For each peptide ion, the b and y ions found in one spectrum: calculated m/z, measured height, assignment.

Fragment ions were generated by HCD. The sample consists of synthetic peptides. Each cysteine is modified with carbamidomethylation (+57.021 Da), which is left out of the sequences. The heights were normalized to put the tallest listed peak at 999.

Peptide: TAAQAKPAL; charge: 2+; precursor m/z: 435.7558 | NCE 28
132.102   99 [y1]
173.092   999 [b2]
203.139   30 [y2]
244.129   190 [b3]
300.192   449 [y3]
314.195   104 [y6 2+]
349.713   182 [y7 2+]
370.208   7 [b8 2+]
372.188   48 [b4]
385.232   32 [y8 2+]
428.287   193 [y4]
443.225   44 [b5]
499.324   591 [y5]
571.320   14 [b6]
627.382   286 [y6]
668.373   12 [b7]
698.420   846 [y7]
739.410   49 [b8]
769.457   72 [y8]

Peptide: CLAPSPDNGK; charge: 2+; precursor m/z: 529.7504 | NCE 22
147.113   7 [y1]
274.122   455 [b2]
318.177   13 [y3]
345.159   722 [b3]
357.674   68 [y7 2+]
393.193   52 [y8 2+]
530.257   807 [y5]
617.289   11 [y6]
714.342   999 [y7]
785.379   560 [y8]

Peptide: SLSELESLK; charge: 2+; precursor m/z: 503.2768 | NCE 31
147.113   44 [y1]
201.123   235 [b2]
260.197   35 [y2]
288.155   26 [b3]
347.229   123 [y3]
403.219   10 [y7 2+]
417.198   7 [b4]
459.761   3 [y8 2+]
476.271   79 [y4]
530.282   3 [b5]
589.356   177 [y5]
659.325   13 [b6]
718.398   110 [y6]
805.430   999 [y7]
918.514   10 [y8]

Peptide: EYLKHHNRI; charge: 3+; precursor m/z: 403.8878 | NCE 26
270.156   885 [y4 2+]
338.686   634 [y5 2+]
402.246   376 [y3]
402.733   675 [y6 2+]
459.275   999 [y7 2+]
539.305   321 [y4]
539.781   138 [b8 2+]
540.807   214 [y8 2+]
676.364   201 [y5]

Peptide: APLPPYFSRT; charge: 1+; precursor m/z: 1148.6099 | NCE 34
169.097   355 [b2]
276.167   229 [y2]
379.234   441 [b4]
639.350   211 [b6]
786.419   258 [b7]
867.436   999 [y7]
1029.552   682 [b9]

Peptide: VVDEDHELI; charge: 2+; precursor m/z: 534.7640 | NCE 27
132.102   199 [y1]
199.144   369 [b2]
755.357   87 [y6]
824.342   106 [b7]
870.384   999 [y7]
937.426   203 [b8]
969.452   237 [y8]

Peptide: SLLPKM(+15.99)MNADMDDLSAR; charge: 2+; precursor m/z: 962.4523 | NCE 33
175.119   168 [y1]
201.123   502 [b2]
314.207   43 [b3]
333.188   34 [y3]
446.272   348 [y4]
561.299   298 [y5]
676.326   47 [y6]
757.326   102 [y13 2+]
805.852   999 [y14 2+]
807.367   202 [y7]
862.394   140 [y15 2+]
922.393   119 [y8]
993.431   102 [y9]
1107.474   143 [y10]
1238.514   120 [y11]
1385.549   171 [y12]
1610.697   56 [y14]

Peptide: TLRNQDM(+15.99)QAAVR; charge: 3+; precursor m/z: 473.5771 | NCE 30
175.119   373 [y1]
215.139   188 [b2]
345.224   685 [y3]
364.688   500 [b6 2+]
416.262   999 [y4]
438.206   317 [b7 2+]
537.753   169 [b9 2+]
544.320   788 [y5]
602.796   780 [y10 2+]
613.342   160 [b5]
659.338   209 [y11 2+]
691.356   270 [y6]
728.369   537 [b6]
875.404   200 [b7]